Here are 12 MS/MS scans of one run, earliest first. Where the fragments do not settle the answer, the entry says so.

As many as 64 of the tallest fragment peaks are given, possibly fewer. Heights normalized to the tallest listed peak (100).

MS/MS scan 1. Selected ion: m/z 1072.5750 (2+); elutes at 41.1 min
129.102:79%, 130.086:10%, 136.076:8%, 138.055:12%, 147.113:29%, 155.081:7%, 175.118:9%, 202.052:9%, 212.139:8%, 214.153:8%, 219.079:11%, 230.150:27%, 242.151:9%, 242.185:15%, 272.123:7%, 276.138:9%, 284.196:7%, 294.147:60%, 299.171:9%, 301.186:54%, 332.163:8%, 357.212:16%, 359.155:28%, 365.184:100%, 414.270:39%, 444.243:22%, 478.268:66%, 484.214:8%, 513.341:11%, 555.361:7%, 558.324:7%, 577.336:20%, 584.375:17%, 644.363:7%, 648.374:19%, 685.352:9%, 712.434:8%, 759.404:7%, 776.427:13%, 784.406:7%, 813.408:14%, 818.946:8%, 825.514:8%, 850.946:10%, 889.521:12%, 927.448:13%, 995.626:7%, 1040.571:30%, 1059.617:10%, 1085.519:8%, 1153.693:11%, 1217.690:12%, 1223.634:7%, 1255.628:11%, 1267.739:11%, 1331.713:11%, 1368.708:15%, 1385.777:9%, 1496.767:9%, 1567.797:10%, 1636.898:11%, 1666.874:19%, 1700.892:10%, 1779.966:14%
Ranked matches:
1) LKDSPGSQNGTGLLQAIIAMK as its M+2 isotope (probable, 90%)
Share of listed intensity explained: 25% | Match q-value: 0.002
Fragment assignments:
- y1-H2O, 129.102
- y1-NH3, 130.086
- y1, 147.113
- b2, 242.185
- y3-NH3, 332.163
- b3, 357.212
- b4, 444.243
- b7, 685.352
- b16++, 784.406
- b8, 813.408
- b9, 927.448
- b11, 1085.519
- b13, 1255.628
- b14, 1368.708
- b15, 1496.767
- b16, 1567.797

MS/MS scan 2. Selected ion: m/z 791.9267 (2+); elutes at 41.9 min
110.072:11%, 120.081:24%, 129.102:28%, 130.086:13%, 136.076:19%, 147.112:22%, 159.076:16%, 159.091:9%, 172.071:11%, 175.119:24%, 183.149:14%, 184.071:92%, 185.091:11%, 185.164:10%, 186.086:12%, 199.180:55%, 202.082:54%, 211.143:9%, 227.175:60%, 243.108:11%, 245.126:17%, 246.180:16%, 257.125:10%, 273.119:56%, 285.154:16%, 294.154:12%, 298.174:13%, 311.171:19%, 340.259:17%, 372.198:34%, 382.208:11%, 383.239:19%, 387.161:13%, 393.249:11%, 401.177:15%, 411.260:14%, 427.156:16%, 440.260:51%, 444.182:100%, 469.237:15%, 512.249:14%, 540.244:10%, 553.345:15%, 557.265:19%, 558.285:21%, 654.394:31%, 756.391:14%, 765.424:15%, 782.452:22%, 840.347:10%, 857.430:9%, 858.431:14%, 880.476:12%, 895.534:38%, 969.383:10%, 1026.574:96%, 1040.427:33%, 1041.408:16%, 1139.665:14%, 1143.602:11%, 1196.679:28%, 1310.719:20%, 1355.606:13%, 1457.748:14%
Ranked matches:
1) (+43.01)-SAANGIMLQTIGHVK (probable, 90%)
Share of listed intensity explained: 60% | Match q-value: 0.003
Fragment assignments:
- Imm-H, 110.072
- y1-H2O, 129.102
- y1-NH3, 130.086
- y1, 147.112
- internal NG, 172.071
- b2-H2O, 184.071
- internal AN, 186.086
- b2, 202.082
- internal ANG, 243.108
- a3, 245.126
- y2, 246.180
- internal AAN, 257.125
- b3, 273.119
- internal NGI, 285.154
- internal GHV, 294.154
- y3, 383.239
- b4, 387.161
- b5-NH3, 427.156
- y4, 440.260
- b5, 444.182
- b6-NH3, 540.244
- y5, 553.345
- b6, 557.265
- y6, 654.394
- y7-NH3, 765.424
- y7, 782.452
- y8, 895.534
- y9, 1026.574
- y10, 1139.665
- y11, 1196.679
- y12, 1310.719

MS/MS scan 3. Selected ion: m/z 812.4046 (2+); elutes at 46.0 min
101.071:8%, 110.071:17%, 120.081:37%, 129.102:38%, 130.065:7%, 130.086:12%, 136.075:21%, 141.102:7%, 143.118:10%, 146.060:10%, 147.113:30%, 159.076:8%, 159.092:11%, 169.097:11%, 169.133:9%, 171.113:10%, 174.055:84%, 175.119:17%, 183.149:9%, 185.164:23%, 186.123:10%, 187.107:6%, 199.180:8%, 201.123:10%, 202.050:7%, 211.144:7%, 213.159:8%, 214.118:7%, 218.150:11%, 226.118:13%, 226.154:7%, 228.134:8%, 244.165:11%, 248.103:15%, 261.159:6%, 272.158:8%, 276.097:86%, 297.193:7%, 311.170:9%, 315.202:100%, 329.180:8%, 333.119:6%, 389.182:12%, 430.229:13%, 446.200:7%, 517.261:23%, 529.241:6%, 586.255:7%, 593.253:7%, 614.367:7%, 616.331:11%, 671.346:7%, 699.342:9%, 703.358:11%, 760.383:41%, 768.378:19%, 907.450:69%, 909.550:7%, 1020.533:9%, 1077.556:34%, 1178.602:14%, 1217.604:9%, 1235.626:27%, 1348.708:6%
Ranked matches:
1) GW(+31.99)LGTGIFGSVSDPAK (probable, 90%)
Share of listed intensity explained: 68% | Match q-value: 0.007
Fragment assignments:
- Imm-F, 120.081
- y1-H2O, 129.102
- y1-NH3, 130.086
- internal PA-CO, 141.102
- internal LG-CO, 143.118
- y1, 147.113
- internal GT, 159.076
- Imm-W, 159.092
- internal PA, 169.097
- internal LG, 171.113
- internal SV, 187.107
- y2-NH3, 201.123
- y2, 218.150
- a2, 248.103
- internal IF, 261.159
- internal LGT, 272.158
- b2, 276.097
- y3-H2O, 297.193
- y3, 315.202
- internal LGTG, 329.180
- b3, 389.182
- y4, 430.229
- b4, 446.200
- y5, 517.261
- b5-H2O, 529.241
- b6-H2O, 586.255
- y6, 616.331
- b7-H2O, 699.342
- y7, 703.358
- y8, 760.383
- y9, 907.450
- y10, 1020.533
- y11, 1077.556
- y12, 1178.602
- y13-H2O, 1217.604
- y13, 1235.626
- y14, 1348.708

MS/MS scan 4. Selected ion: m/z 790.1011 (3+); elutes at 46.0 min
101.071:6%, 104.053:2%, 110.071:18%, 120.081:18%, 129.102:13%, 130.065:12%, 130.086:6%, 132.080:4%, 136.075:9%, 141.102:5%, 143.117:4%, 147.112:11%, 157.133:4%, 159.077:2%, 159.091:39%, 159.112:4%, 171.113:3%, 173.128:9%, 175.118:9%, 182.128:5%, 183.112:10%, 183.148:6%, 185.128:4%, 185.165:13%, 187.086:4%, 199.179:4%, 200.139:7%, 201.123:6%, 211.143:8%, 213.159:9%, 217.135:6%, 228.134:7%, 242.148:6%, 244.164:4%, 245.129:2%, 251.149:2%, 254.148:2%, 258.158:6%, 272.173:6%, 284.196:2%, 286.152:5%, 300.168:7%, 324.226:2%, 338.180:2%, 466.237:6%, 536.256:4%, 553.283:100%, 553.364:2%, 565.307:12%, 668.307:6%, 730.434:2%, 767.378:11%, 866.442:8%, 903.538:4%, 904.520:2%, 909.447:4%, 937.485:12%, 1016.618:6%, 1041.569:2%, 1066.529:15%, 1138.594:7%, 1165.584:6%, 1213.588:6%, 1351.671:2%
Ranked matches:
1) LNTHVKPLIWVEAVVDPGHSR as its M+1 isotope (secure, 99%)
Share of listed intensity explained: 61% | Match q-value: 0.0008
Fragment assignments:
- Imm-H, 110.071
- internal AV-CO, 143.117
- Imm-W, 159.091
- internal AV, 171.113
- y1, 175.118
- internal PL-CO, 183.148
- a2, 200.139
- internal PL, 211.143
- b2, 228.134
- y2-NH3, 245.129
- internal WV-CO, 258.158
- internal IW-CO, 272.173
- internal WV, 286.152
- internal IW, 300.168
- internal PLI, 324.226
- internal THV, 338.180
- b4, 466.237
- y5-NH3, 536.256
- y5, 553.283
- b5, 565.307
- y6, 668.307
- y7, 767.378
- y8, 866.442
- b8, 903.538
- y9, 937.485
- b9, 1016.618
- y10, 1066.529
- y11, 1165.584
- y12, 1351.671

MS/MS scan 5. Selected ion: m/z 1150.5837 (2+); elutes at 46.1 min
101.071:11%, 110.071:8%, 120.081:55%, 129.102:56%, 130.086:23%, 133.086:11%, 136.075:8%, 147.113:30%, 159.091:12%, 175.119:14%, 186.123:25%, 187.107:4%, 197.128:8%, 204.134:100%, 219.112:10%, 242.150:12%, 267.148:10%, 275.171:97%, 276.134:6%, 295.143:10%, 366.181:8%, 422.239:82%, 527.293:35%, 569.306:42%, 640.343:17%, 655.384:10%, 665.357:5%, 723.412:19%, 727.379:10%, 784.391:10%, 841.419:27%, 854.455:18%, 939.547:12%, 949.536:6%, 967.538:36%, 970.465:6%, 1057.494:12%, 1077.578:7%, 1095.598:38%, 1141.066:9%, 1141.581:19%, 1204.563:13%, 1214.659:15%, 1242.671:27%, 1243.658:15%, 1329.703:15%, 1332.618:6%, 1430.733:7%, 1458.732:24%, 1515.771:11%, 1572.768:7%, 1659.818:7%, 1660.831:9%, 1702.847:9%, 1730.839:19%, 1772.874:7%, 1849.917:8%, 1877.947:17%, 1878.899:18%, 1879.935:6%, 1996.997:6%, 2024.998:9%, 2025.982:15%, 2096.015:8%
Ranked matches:
1) ELD(+14.02)RPVMIQFSEGGSAFFAGK (outside chance, 35%)
2) E(+14.02)LDRPVMIQFSEGGSAFFAGK (outside chance, 30%)
3) ELDR(+14.02)PVMIQFSEGGSAFFAGK (outside chance, 20%)
4) none of these (outside chance, 15%)
Positional isomers that this scan does not fully resolve.
Fragment assignments for the leading candidate:
- Imm-Q, 101.071
- Imm-F, 120.081
- y1-H2O, 129.102
- y1-NH3, 130.086
- y1, 147.113
- y2-H2O, 186.123
- y2-NH3, 187.107
- internal PV, 197.128
- y2, 204.134
- internal AF, 219.112
- internal IQ, 242.150
- internal FF-CO, 267.148
- y3, 275.171
- internal QF, 276.134
- internal FF, 295.143
- internal AFF, 366.181
- y4, 422.239
- y5, 569.306
- y6, 640.343
- y7, 727.379
- y8, 784.391
- y9, 841.419
- y10, 970.465
- y11, 1057.494
- y12, 1204.563
- b10, 1243.658
- y13, 1332.618
- y17, 1772.874
- b17, 1878.899
- b18, 2025.982

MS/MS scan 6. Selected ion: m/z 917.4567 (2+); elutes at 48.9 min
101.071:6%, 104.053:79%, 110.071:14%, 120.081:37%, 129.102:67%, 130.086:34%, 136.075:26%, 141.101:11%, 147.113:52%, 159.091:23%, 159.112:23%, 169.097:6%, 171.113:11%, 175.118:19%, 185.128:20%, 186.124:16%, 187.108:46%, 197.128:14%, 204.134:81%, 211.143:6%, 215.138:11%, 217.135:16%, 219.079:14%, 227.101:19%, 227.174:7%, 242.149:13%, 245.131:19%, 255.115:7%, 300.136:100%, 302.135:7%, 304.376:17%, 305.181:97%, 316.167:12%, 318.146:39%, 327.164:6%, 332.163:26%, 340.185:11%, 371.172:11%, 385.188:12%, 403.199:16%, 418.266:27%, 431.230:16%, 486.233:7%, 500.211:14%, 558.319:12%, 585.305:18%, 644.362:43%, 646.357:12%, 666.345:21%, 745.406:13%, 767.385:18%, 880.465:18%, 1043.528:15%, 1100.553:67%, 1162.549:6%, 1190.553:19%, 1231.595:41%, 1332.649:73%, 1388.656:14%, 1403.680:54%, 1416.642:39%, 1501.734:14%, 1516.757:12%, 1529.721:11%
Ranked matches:
1) VSMLATMGYITPEITGK with a sodium ion in place of a proton (+21.982 Da) (unlocalised) (uncertain, 45%)
2) VSMLATMGYITPELTGK with a sodium ion in place of a proton (+21.982 Da) (unlocalised) (uncertain, 45%)
Mass alone cannot separate the I and L versions.
Fragment assignments for the leading candidate:
- Imm-M, 104.053
- y1-H2O, 129.102
- y1-NH3, 130.086
- Imm-Y, 136.075
- y1, 147.113
- a2, 159.112
- b2-H2O, 169.097
- internal LA, 185.128
- y2-H2O, 186.124
- b2, 187.108
- internal IT-H2O, 197.128
- y2, 204.134
- internal IT, 215.138
- internal ML-CO, 217.135
- internal SM, 219.079
- internal ML, 245.131
- b3-H2O, 300.136
- y3, 305.181
- internal MLA, 316.167
- b3, 318.146
- internal SML, 332.163
- internal SMLA, 403.199
- y4, 418.266
- b4, 431.230
- b6-H2O, 585.305
- y6, 666.345
- y7, 767.385
- y8, 880.465
- y9, 1043.528
- y10, 1100.553
- y11, 1231.595
- y12, 1332.649
- a13, 1388.656
- y13, 1403.680
- b13, 1416.642
- a14, 1501.734
- y14, 1516.757
- b14, 1529.721

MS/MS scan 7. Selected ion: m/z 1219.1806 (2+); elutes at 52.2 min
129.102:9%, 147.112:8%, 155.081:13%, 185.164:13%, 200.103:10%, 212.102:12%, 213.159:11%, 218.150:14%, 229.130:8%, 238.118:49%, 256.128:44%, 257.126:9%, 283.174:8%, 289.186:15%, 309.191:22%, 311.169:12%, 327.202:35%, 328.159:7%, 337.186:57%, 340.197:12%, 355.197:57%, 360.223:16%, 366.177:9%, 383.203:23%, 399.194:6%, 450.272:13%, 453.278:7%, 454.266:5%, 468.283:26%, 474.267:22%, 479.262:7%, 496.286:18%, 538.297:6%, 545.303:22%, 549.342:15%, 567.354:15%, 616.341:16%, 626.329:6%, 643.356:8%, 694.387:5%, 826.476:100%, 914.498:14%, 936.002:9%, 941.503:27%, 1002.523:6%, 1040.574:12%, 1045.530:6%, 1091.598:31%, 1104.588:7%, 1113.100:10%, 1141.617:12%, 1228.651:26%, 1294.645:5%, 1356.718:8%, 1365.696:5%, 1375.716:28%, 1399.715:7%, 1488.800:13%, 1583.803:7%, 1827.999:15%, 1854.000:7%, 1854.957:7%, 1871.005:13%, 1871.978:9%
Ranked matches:
1) IVPGTVPNK(+43.01)LFSTVDPLAANAAAK (probable, 90%)
Share of listed intensity explained: 69% | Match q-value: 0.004
Fragment assignments:
- y1-H2O, 129.102
- y1, 147.112
- internal PG, 155.081
- a2, 185.164
- internal PN, 212.102
- b2, 213.159
- y2, 218.150
- internal PGT-H2O, 238.118
- internal PGT, 256.128
- internal AAN, 257.126
- y3, 289.186
- internal VPN, 311.169
- internal AANA, 328.159
- internal VPGT, 355.197
- y4, 360.223
- internal PNK(+43.01), 383.203
- b5-H2O, 450.272
- b5, 468.283
- y5, 474.267
- internal PNK(+43.01)L, 496.286
- internal PLAANA, 538.297
- y6, 545.303
- b6-H2O, 549.342
- b6, 567.354
- y7, 616.341
- internal PNK(+43.01)LF, 643.356
- y9, 826.476
- y18++, 936.002
- y10, 941.503
- y11, 1040.574
- y22-NH3++, 1104.588
- y22++, 1113.100
- y12, 1141.617
- y13, 1228.651
- y14, 1375.716
- y15, 1488.800
- y18, 1871.005

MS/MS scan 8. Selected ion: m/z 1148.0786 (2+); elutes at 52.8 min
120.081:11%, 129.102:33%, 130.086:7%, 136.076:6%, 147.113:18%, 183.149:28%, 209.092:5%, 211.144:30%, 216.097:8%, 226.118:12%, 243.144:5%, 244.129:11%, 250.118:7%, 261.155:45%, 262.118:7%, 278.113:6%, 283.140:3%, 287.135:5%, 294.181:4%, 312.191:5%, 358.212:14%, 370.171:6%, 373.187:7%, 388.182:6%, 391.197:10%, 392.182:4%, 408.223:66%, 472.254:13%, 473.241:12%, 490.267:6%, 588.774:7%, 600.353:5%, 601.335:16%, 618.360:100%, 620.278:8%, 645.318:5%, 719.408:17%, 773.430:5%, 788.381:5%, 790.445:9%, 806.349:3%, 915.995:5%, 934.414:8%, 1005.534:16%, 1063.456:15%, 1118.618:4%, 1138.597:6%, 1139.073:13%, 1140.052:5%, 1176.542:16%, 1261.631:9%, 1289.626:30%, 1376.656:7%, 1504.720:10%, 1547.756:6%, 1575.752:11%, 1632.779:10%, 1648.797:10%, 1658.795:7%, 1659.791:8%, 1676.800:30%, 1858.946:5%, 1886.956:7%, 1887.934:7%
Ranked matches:
1) NYADRWQELISQATPIFNK as its M+1 isotope (secure, 99%)
Share of listed intensity explained: 87% | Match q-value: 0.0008
Fragment assignments:
- Imm-F, 120.081
- y1-H2O, 129.102
- y1-NH3, 130.086
- Imm-Y, 136.076
- y1, 147.113
- internal PI-CO, 183.149
- internal PI, 211.144
- internal SQ, 216.097
- y2-H2O, 243.144
- y2-NH3, 244.129
- a2, 250.118
- y2, 261.155
- internal FN, 262.118
- b2, 278.113
- internal SQA, 287.135
- internal TPI-H2O, 294.181
- internal TPI, 312.191
- internal PIF, 358.212
- internal SQAT, 388.182
- y3-NH3, 391.197
- y3, 408.223
- internal PIFN, 472.254
- b9++, 588.774
- y5-NH3, 601.335
- y5, 618.360
- b5, 620.278
- b10++, 645.318
- y6, 719.408
- b13++, 788.381
- y7, 790.445
- b6, 806.349
- y15++, 915.995
- b7, 934.414
- y9, 1005.534
- b8, 1063.456
- y10, 1118.618
- precursor-NH3++, 1139.073
- b9, 1176.542
- a10, 1261.631
- b10, 1289.626
- b11, 1376.656
- b12, 1504.720
- a13, 1547.756
- b13, 1575.752
- a14, 1648.797
- b14-H2O, 1658.795
- b14-H2O isotope, 1659.791
- b14, 1676.800

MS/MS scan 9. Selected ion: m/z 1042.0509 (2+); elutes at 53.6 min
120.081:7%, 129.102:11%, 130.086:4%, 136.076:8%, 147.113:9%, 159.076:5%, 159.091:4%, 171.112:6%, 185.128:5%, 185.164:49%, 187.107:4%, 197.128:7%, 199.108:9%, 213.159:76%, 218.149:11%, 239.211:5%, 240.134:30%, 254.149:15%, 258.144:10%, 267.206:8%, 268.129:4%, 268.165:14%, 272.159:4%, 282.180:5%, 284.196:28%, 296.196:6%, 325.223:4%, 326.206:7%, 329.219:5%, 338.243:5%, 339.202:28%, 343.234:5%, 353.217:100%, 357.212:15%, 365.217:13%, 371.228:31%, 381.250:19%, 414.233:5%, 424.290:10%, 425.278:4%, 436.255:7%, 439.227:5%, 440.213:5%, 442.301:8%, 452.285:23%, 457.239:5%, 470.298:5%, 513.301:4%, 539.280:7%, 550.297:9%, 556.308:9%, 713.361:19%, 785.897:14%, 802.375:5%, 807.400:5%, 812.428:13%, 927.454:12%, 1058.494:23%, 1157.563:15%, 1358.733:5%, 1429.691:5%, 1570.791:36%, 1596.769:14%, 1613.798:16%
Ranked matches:
1) VIASVPTSK(+43.01)VMDVYNAFAK (probable, 90%)
Share of listed intensity explained: 74% | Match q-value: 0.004
Fragment assignments:
- Imm-F, 120.081
- y1-H2O, 129.102
- y1-NH3, 130.086
- Imm-Y, 136.076
- y1, 147.113
- internal AS, 159.076
- internal PT-CO, 171.112
- internal IA, 185.128
- a2, 185.164
- internal SV, 187.107
- internal VP, 197.128
- internal PT, 199.108
- b2, 213.159
- y2, 218.149
- internal ASV-H2O, 240.134
- internal IAS-H2O, 254.149
- internal ASV, 258.144
- internal IAS, 272.159
- b3, 284.196
- a4, 343.234
- b4-H2O, 353.217
- y3, 365.217
- b4, 371.228
- y4, 436.255
- a5, 442.301
- b5-H2O, 452.285
- internal PTSK(+43.01), 457.239
- b5, 470.298
- b10++, 513.301
- y5, 550.297
- internal PTSK(+43.01)V, 556.308
- y6, 713.361
- y14++, 807.400
- y7, 812.428
- y8, 927.454
- y9, 1058.494
- y10, 1157.563
- y14-NH3, 1596.769
- y14, 1613.798

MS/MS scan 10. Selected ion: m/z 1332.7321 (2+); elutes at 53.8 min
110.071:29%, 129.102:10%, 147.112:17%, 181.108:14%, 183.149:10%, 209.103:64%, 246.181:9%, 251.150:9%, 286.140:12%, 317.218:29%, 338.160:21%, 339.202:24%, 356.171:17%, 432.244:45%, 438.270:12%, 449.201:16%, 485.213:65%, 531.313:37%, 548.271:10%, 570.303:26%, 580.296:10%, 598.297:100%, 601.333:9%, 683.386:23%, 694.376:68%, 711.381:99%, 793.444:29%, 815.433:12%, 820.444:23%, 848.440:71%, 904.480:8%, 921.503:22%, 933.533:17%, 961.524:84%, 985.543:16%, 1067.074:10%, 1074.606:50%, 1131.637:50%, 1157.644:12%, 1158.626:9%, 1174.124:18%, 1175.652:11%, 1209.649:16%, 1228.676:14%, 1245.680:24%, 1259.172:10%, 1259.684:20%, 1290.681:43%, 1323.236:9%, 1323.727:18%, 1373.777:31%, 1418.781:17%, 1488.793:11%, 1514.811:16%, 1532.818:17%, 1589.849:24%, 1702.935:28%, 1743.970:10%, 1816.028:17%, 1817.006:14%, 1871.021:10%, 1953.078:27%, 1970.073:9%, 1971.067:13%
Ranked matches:
1) HAFEIIHLLTDKNPIQVYVDAVK as its M+1 isotope (secure, 99%)
Share of listed intensity explained: 95% | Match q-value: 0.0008
Fragment assignments:
- Imm-H, 110.071
- y1-H2O, 129.102
- y1, 147.112
- a2, 181.108
- b2, 209.103
- y2, 246.181
- internal IH, 251.150
- internal VDA, 286.140
- y3, 317.218
- b3-H2O, 338.160
- internal PIQ, 339.202
- b3, 356.171
- y4, 432.244
- internal PIQV, 438.270
- internal YVDA, 449.201
- b4, 485.213
- y5, 531.313
- a5, 570.303
- b5, 598.297
- internal PIQVY, 601.333
- a6, 683.386
- y6, 694.376
- b6, 711.381
- y7, 793.444
- b14++, 815.433
- a7, 820.444
- b7, 848.440
- y8-NH3, 904.480
- y8, 921.503
- a8, 933.533
- b8, 961.524
- b17++, 985.543
- b18++, 1067.074
- b9, 1074.606
- y10, 1131.637
- b10-H2O, 1157.644
- b20++, 1174.124
- b10, 1175.652
- b21++, 1209.649
- y11, 1245.680
- b22++, 1259.172
- b22++ isotope, 1259.684
- b11, 1290.681
- precursor-NH3++, 1323.727
- y12, 1373.777
- b12, 1418.781
- y13, 1488.793
- b13-H2O, 1514.811
- b13, 1532.818
- y14, 1589.849
- y15, 1702.935
- y16, 1816.028
- b16, 1871.021
- y17, 1953.078
- b17, 1970.073
- b17 isotope, 1971.067

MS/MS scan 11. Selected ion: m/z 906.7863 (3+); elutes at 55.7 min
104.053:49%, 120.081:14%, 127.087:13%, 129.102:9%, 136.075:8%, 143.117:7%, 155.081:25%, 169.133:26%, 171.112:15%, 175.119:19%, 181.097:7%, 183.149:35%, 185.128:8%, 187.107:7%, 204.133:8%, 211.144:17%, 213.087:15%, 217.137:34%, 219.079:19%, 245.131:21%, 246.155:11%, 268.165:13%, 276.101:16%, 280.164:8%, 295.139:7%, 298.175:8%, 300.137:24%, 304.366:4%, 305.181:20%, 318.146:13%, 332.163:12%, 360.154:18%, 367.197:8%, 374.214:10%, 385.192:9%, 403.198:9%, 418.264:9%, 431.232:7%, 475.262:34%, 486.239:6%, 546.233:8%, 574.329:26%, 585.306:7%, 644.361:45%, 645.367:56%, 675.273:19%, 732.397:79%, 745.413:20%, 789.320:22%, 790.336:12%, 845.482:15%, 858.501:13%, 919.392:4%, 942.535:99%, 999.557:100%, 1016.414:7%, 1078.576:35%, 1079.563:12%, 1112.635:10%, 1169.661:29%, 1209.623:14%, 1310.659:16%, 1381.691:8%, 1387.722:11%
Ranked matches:
1) LMPDFWENPTVSMGLGPLSAVTQAR as its M+1 isotope (probable, 95%)
Share of listed intensity explained: 73% | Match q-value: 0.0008
Fragment assignments:
- Imm-M, 104.053
- Imm-F, 120.081
- internal GP-CO, 127.087
- internal GL-CO, 143.117
- internal GP, 155.081
- internal GL, 171.112
- y1, 175.119
- internal PL-CO, 183.149
- internal VS, 187.107
- internal PL, 211.144
- internal PD, 213.087
- a2, 217.137
- internal SM, 219.079
- b2, 245.131
- y2, 246.155
- internal LGP, 268.165
- internal SMG, 276.101
- internal PTV-H2O, 280.164
- internal PTV, 298.175
- internal VSM-H2O, 300.137
- internal VSM, 318.146
- internal PDF, 360.154
- y3, 374.214
- y4, 475.262
- internal PDFW, 546.233
- y5, 574.329
- y6, 645.367
- internal PDFWE, 675.273
- y7, 732.397
- internal PDFWEN, 789.320
- y8, 845.482
- b7, 919.392
- y9, 942.535
- y10, 999.557
- b8-NH3, 1016.414
- y11, 1112.635
- y12, 1169.661
- y14, 1387.722

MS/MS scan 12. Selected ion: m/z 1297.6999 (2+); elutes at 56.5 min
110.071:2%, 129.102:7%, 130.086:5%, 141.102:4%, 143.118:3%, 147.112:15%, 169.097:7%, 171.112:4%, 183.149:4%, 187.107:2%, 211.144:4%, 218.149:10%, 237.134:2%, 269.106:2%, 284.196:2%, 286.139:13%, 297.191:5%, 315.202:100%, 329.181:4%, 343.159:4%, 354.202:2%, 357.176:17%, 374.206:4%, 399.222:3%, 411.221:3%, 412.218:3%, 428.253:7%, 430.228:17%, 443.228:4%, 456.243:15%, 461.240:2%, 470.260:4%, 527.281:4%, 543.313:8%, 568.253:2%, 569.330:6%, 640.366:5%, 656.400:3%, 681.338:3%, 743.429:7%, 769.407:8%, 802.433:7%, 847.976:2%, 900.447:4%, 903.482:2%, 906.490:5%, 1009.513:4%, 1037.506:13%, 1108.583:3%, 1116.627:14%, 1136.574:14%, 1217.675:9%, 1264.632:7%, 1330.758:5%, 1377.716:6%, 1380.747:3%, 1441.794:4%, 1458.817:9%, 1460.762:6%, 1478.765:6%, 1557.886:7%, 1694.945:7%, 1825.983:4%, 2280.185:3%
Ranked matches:
1) GLSATLALMDVQLKQVYSMLDPAK as its M+2 isotope (probable, 85%)
2) none of these (outside chance, 15%)
Share of listed intensity explained: 43% | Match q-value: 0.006
Fragment assignments:
- y1-H2O, 129.102
- y1-NH3, 130.086
- a2, 143.118
- y1, 147.112
- b2, 171.112
- y2, 218.149
- y3-H2O, 297.191
- y3, 315.202
- b4, 329.181
- internal DVQ, 343.159
- b5-H2O, 412.218
- b5, 430.228
- internal DVQL, 456.243
- b6, 543.313
- b14, 1441.794

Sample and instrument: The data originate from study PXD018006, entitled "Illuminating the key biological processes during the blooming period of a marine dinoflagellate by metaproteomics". Species: Prorocentrum donghaiense. Conditions of this sample: material: cells (field phytoplankton); setting: coastal sea, dinoflagellate bloom area; extract: tryptic peptides, high-pH reversed-phase fraction. Digest: trypsin. Acquired on Q Exactive HF with HCD.